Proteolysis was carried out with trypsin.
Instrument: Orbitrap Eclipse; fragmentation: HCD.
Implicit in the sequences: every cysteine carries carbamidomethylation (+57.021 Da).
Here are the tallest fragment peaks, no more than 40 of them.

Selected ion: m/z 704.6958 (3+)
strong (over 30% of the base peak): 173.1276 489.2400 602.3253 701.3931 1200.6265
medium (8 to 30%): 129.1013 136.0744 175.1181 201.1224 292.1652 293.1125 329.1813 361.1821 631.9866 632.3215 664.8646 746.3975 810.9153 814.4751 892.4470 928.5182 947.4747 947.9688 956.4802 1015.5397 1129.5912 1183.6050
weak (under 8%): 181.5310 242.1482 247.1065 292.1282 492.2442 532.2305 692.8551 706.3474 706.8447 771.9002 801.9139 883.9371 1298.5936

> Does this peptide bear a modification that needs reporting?
No, none to report.

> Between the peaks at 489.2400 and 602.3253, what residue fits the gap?
Difference 113.0853, in line with leucine or isoleucine (L/I) (residue mass 113.0841).

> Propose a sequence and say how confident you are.
SLQYEYKANSNLVLQADR (prob. 99%)

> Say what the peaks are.
y1 +R 175.12
y3 +AD 361.18
y4 +Q 489.24
y5 +L 602.33
y6 +V 701.39
y7 +L 814.48
y8 +N 928.52
y9 +S 1015.54
y10 +N 1129.59
y11 +A 1200.63
y12^2+ +K 664.86
y13^2+ +Y 746.40
y14^2+ +E 810.92
y15^2+ +Y 892.45
y16^2+ +Q 956.48
b2 +SL 201.12
b3 +Q 329.18
b4 +Y 492.24
b11 1298.59
b12^2+ +L 706.35
y11-NH3 1183.61
y14-H2O^2+ 801.91
y15-NH3^2+ 883.94
y16-H2O^2+ 947.47
y16-NH3^2+ 947.97
a2 173.13
int(LQ) 242.15
int(QY) 292.13
int(YK) 292.17
int(YE) 293.11
immonium Y 136.07
b12^2+ M+1 706.84

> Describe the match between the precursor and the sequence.
The expected m/z is 704.6955, making the error +0.4 ppm.

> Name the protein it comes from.
U5 small nuclear ribonucleoprotein 200 kDa helicase (SNRNP200, O75643), residues 8 to 25.

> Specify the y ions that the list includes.
y1, y3, y4, y5, y6, y7, y8, y9, y10, y11, y12, y13, y14, y15 and y16.